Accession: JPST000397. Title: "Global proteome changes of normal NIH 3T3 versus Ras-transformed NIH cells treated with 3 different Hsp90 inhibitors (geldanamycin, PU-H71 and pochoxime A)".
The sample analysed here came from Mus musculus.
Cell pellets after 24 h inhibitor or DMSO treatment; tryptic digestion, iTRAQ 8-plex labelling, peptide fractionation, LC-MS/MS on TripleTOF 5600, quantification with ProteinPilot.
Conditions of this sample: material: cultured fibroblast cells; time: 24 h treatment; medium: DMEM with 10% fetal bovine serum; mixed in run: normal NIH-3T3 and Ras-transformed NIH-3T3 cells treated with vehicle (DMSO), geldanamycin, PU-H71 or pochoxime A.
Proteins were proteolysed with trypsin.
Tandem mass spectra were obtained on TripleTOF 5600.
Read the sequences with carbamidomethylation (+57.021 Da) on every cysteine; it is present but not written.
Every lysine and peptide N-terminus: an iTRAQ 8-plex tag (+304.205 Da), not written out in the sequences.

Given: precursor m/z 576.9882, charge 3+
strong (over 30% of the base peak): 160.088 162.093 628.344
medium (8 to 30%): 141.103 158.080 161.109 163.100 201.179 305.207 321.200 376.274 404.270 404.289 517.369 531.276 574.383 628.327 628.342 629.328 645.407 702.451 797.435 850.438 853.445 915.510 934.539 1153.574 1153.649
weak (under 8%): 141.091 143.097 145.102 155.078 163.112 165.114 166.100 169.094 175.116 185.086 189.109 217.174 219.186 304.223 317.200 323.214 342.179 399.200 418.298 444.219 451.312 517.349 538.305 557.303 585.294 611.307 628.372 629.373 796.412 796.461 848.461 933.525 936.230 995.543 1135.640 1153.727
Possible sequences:
* VLGAGSSGPAPATPSR | 0.99
PTMs: only the fixed ones
Precursor error: -2.6 ppm
Intensity explained: 16%
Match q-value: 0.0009
Neutral mass: 1727.943 Da
Fragment matches: 574.383 b3; 853.445 y9; 404.289 b1; 628.342 y6; 517.369 b2; 915.510 b8-H2O; 702.451 b5; 175.116 y1; 611.307 y6-NH3; 933.525 b8; 342.179 y3-NH3